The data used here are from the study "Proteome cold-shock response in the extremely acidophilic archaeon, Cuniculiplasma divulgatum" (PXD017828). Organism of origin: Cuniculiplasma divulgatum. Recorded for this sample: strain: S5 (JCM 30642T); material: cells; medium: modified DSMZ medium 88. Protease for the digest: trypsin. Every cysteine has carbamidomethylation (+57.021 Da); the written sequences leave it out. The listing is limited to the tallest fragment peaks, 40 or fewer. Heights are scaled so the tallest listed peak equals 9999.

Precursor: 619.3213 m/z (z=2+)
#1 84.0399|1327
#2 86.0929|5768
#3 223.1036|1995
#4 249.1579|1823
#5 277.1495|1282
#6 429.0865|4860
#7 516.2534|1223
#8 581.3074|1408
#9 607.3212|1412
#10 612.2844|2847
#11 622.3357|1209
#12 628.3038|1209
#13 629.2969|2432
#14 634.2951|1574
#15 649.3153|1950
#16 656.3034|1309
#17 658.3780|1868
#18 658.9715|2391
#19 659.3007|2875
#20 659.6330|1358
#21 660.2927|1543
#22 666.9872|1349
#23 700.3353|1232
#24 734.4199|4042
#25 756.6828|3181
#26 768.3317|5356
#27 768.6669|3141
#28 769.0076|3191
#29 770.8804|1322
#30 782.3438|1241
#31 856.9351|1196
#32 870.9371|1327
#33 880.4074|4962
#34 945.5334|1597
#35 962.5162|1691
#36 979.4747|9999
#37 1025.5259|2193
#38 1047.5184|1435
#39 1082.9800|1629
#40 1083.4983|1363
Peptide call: TSDTVLEIFGR, 0.60
Observed mass: 1236.628 Da
Matched peaks: [(734.4199, "y6")]